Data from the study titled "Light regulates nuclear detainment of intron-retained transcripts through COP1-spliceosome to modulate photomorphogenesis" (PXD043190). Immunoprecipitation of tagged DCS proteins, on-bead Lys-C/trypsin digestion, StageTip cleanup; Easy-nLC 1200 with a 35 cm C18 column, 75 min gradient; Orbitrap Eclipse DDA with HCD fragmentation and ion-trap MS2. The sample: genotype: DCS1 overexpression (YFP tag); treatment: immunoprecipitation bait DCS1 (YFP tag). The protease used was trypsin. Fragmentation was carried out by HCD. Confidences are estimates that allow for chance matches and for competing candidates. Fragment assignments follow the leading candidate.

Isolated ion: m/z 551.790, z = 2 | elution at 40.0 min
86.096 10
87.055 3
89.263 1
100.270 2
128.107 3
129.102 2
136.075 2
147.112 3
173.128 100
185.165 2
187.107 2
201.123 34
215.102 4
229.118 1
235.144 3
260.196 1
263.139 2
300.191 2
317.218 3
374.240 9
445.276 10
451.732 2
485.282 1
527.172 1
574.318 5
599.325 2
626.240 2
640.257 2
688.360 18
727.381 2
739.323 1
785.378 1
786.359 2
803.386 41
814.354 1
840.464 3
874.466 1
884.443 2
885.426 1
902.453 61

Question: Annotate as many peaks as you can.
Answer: 147.112 -> y1, 260.196 -> y2, 317.218 -> y3, 374.240 -> y4, 445.276 -> y5, 574.318 -> y6, 688.360 -> y7, 803.386 -> y8, 902.453 -> y9, 451.732 -> y9(2+), 201.123 -> b2, 300.191 -> b3, 786.359 -> b8, 129.102 -> y1-H2O, 785.378 -> y8-H2O, 884.443 -> y9-H2O, 885.426 -> y9-NH3, 173.128 -> a2, 187.107 -> internal VD-CO, 215.102 -> internal VD, 86.096 -> immonium L/I, 87.055 -> immonium N

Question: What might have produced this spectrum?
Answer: SIVDNEAGGLK (high, 99%)

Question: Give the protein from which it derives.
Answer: Probable pterin-4-alpha-carbinolamine dehydratase, chloroplastic (ATP1, Q9LU63), residues 130 to 140; number of other genes with the same peptide: 1.

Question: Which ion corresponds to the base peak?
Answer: For m/z 173.128, the assignment is a2: the first 2 residues (SI), charge 1+, minus CO.

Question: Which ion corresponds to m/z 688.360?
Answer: The m/z 688.360 peak is y7, meaning the last 7 residues (NEAGGLK), charge 1+.

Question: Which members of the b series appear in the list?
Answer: b2, b3 and b8.